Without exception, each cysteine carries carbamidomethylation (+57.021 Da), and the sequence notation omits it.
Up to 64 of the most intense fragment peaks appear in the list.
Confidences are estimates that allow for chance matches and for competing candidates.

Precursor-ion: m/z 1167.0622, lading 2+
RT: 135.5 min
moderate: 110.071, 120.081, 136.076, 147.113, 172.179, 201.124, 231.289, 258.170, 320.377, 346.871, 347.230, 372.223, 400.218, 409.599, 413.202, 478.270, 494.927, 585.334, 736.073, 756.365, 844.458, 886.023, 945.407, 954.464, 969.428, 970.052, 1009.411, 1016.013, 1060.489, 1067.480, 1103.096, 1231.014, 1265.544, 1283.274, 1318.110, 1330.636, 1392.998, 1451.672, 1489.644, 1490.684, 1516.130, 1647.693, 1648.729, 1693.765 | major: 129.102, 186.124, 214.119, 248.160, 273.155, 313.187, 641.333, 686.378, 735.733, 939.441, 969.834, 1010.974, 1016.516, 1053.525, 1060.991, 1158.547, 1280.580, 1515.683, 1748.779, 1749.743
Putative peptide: NVVSGKTSACFEPSLDYMVTK (very high)
Modifications: only the fixed ones | Molecular formula: C101H161N25O34S2 | Protein: Carbamoyl-phosphate synthase [ammonia], mitochondrial (CPS1, P31327) | Position in protein: 752-772 | Taxon: Homo sapiens | Order not shown by the fragments: N1-V2, G5-K6, S8-A9, C10-E12, P13-L15
Ion assignments:
147.113 → y1
248.160 → y2
347.230 → y3
478.270 → y4
641.333 → y5
756.365 → y6
1053.525 → y9
1489.644 → y12
1748.779 → y15
1010.974 → y18^2
1060.489 → y19^2
214.119 → b2
313.187 → b3
400.218 → b4
585.334 → b6
686.378 → b7
844.458 → b9
1280.580 → b12
129.102 → y1-H2O
939.441 → y8-NH3
186.124 → a2
372.223 → a4
1158.547 → prec-NH3^2
201.124 → int(SL)
273.155 → int(SGK)
413.202 → int(PSLD)
120.081 → F immonium
136.076 → Y immonium
1060.991 → y19^2+i

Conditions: The material is from Homo sapiens. Conditions of this sample: method: Q Exactive, LC-MS/MS. Enzyme: trypsin. The data were collected using HCD fragmentation.